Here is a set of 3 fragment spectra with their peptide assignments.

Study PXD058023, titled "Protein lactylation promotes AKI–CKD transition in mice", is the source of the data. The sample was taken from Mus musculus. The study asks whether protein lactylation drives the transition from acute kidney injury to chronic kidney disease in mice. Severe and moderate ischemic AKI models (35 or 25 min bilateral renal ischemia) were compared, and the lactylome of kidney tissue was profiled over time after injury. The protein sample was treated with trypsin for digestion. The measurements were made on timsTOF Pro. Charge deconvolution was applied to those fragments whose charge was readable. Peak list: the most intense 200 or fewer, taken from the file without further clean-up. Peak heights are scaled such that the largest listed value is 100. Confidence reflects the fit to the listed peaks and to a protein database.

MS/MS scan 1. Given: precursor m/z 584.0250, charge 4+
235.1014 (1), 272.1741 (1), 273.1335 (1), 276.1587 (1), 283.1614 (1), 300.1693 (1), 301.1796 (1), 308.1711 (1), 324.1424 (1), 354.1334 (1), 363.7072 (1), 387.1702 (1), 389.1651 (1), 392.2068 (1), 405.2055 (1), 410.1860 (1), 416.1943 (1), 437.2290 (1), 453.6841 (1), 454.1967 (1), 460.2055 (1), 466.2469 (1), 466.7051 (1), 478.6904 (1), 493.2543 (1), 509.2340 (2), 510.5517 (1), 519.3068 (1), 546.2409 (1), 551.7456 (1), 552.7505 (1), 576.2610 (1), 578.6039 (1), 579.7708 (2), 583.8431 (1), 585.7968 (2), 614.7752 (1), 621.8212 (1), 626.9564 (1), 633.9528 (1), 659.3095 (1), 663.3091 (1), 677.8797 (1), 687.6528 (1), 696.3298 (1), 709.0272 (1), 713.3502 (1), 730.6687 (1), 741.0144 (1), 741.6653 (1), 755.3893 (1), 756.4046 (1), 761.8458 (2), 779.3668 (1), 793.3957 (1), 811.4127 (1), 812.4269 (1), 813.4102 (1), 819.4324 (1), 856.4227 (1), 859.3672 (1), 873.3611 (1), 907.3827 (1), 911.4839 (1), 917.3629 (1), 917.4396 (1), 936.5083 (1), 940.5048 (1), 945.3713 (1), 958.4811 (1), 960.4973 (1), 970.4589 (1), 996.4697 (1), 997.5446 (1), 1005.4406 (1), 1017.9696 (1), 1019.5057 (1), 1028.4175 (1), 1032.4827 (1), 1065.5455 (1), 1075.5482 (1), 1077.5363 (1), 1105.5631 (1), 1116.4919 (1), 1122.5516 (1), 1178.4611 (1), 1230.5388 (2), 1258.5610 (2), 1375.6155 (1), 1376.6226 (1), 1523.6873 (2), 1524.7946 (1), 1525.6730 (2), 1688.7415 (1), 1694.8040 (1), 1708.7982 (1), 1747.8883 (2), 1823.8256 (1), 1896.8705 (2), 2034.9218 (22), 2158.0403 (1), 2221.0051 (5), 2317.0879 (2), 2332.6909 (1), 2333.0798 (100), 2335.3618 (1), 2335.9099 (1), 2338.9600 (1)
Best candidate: LWHTSSVFFHSPMHEYAEK [probable]
Labelled peaks:
* 2333.0798 = precursor
* 1896.8705 = y16
* 761.8458 = y12++
* 579.7708 = precursor-NH3++++
* 509.2340 = y17++++
* 437.2290 = b3
* 546.2409 = y9++
* 614.7752 = y10++
* 1376.6226 = y11 13C
* 1823.8256 = b15
* 1694.8040 = b14
* 1375.6155 = y11
* 793.3957 = b7-H2O
* 1708.7982 = y14
* 811.4127 = b7
* 958.4811 = b8
* 779.3668 = b13++
* 454.1967 = y7++
* 410.1860 = y10+++
* 272.1741 = a2
* 1105.5631 = b9
* 300.1693 = b2
* 907.3827 = y7
* 276.1587 = y2

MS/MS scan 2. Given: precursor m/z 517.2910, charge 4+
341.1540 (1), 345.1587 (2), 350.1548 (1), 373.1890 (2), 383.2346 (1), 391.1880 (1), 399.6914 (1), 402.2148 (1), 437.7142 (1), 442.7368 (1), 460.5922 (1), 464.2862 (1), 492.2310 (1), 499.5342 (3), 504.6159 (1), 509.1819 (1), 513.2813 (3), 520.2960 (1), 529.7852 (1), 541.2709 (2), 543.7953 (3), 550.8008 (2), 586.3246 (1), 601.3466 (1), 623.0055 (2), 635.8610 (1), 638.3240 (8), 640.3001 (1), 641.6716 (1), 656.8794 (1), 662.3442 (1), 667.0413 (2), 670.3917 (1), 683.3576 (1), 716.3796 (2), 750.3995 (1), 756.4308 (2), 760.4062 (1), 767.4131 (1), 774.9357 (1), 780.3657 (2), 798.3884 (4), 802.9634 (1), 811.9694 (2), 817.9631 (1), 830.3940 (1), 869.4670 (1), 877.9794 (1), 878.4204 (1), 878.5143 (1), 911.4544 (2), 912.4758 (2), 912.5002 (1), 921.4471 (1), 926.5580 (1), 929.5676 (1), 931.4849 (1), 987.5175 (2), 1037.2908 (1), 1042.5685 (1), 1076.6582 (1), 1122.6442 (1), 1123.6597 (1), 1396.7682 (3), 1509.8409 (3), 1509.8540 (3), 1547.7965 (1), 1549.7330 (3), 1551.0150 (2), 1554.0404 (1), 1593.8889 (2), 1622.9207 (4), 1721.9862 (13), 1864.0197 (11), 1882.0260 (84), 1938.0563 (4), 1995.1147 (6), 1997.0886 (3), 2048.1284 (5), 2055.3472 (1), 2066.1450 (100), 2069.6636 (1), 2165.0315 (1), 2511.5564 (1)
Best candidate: ALC[+57.0215]VLIHHNLVLYHVHK [secure]
Labelled peaks:
* 2066.1450 = precursor
* 1882.0260 = y15
* 1721.9862 = y14
* 1995.1147 = y16
* 1622.9207 = y13
* 499.5342 = y16++++
* 513.2813 = VLYH internal
* 1396.7682 = y11
* 1509.8409 = y12
* 345.1587 = b3
* 373.1890 = LC[+57.0215]V internal
* 811.9694 = y13++
* 520.2960 = y4
* 670.3917 = b6
* 1122.6442 = y9
* 529.7852 = b9++
* 635.8610 = b11++
* 586.3246 = b10++
* 683.3576 = y5
* 383.2346 = y3

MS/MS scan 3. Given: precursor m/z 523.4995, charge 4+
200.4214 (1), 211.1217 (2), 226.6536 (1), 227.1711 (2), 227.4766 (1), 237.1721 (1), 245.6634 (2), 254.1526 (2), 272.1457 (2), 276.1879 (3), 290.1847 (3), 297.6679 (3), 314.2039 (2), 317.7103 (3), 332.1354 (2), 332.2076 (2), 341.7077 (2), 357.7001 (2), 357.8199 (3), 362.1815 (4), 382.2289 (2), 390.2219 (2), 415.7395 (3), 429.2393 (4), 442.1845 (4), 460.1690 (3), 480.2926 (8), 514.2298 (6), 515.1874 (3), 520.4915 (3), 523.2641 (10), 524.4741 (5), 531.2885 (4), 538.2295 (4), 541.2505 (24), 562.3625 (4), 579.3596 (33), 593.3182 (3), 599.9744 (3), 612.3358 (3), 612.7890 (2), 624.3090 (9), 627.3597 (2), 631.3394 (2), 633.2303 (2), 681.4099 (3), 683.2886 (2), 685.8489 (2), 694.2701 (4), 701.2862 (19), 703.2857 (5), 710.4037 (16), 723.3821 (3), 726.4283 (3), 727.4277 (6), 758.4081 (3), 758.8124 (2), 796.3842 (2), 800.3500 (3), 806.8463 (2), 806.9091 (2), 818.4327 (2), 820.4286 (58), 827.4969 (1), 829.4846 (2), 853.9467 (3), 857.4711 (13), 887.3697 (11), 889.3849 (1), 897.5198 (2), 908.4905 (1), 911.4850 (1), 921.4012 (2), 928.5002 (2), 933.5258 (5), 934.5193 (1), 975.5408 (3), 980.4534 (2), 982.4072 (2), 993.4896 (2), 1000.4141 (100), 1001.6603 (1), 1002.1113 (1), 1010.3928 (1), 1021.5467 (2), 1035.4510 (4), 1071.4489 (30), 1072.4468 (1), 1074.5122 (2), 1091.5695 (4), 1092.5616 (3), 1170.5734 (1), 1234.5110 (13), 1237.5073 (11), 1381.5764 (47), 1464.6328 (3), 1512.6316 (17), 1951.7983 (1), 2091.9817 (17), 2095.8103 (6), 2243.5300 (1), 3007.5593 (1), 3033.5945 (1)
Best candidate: KHTLVMFYAP[+15.9949]WC[+57.0215]PHC[+57.0215]K [probable]; else KHTLVMFYAPW[+15.9949]C[+57.0215]PHC[+57.0215]K [outside chance]
Localization is not certain.
Labelled peaks for the first candidate:
* 1000.4141 = y7
* 1381.5764 = y10
* 579.3596 = b5
* 1071.4489 = y8
* 541.2505 = y4
* 701.2862 = y5
* 1512.6316 = y11
* 710.4037 = b6
* 1234.5110 = y9
* 857.4711 = b7
* 887.3697 = y6
* 480.2926 = b4
* 1091.5695 = b9
* 429.2393 = b7++
* 290.1847 = b5++
* 357.8199 = y8+++
* 1072.4468 = y8 13C